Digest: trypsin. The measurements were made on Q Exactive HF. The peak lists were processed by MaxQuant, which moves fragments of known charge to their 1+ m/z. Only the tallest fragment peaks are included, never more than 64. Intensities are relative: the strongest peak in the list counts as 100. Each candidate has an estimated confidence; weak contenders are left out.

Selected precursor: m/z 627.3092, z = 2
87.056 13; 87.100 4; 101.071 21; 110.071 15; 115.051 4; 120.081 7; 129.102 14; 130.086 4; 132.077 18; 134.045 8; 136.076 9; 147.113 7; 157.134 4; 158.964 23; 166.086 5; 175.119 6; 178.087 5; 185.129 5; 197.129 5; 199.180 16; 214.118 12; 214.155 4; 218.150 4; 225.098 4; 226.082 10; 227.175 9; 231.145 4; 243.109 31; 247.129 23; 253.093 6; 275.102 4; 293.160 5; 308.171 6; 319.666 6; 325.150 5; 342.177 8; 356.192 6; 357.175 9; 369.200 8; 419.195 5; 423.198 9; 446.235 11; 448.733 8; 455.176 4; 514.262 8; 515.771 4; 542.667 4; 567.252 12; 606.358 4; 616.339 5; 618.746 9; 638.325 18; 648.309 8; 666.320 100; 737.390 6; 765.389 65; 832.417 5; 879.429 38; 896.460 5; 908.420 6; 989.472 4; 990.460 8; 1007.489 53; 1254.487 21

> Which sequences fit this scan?
GLHDSGVVNQLD - confident, 99%

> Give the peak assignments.
* 87.06 = imm. N
* 101.07 = imm. Q
* 110.07 = imm. H
* 134.05 = y1
* 214.12 = VN internal
* 225.10 = HD-CO internal
* 243.11 = NQ internal
* 247.13 = y2
* 253.09 = HD internal
* 308.17 = b3
* 342.18 = VNQ internal
* 356.19 = NQL internal
* 357.18 = y3-H2O
* 423.20 = b4
* 567.25 = b6
* 638.33 = a7
* 648.31 = b7-H2O
* 666.32 = b7
* 737.39 = a8
* 765.39 = b8
* 879.43 = b9
* 989.47 = b10-H2O
* 990.46 = b10-NH3
* 1007.49 = b10

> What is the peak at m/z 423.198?
The identity of the m/z 423.198 peak is b4: the first 4 residues (GLHD), charge 1+.

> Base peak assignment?
Assignment for m/z 666.320: b7, i.e. the first 7 residues (GLHDSGV), charge 1+.